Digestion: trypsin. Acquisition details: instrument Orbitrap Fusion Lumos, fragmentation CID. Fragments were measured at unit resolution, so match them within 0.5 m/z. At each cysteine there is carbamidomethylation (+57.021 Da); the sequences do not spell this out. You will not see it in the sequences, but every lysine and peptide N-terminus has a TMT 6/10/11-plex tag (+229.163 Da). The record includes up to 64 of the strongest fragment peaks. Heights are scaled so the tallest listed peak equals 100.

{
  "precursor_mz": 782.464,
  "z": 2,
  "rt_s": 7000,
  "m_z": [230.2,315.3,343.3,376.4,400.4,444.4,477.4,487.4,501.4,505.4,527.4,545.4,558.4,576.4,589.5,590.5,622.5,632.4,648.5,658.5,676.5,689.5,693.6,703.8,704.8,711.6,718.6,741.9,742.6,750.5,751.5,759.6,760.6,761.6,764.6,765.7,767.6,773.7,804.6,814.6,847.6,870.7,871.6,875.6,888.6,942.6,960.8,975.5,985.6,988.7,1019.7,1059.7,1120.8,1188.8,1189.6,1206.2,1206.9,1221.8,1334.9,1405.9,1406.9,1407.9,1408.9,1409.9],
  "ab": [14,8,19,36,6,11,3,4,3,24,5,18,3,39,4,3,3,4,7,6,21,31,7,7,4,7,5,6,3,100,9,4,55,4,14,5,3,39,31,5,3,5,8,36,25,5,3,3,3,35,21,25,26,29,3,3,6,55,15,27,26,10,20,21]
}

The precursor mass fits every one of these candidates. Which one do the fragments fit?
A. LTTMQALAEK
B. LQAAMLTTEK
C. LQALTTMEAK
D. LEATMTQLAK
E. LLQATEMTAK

A. b and y ions that find a matching peak: 18 for A, 6 for B, 6 for C, 4 for D and 4 for E.

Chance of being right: 99%
What each peak is: 315.3 [a1] | 343.3 [b1] | 376.4 [y1] | 444.4 [b2] | 487.4 [y2-H2O] | 501.4 [y7-H2O++] | 505.4 [y2] | 527.4 [b3-H2O] | 545.4 [b3] | 558.4 [y3-H2O] | 576.4 [y3] | 648.5 [a4] | 658.5 [b4-H2O] | 676.5 [b4] | 689.5 [y4] | 760.6 [y5] | 761.6 [y5 M+1] | 773.7 [p-H2O++] | 804.6 [b5] | 847.6 [a6] | 870.7 [y6-H2O] | 871.6 [y6-NH3] | 875.6 [b6] | 888.6 [y6] | 960.8 [a7] | 988.7 [b7] | 1019.7 [y7] | 1059.7 [b8] | 1120.8 [y8] | 1188.8 [b9] | 1189.6 [b9 M+1] | 1221.8 [y9]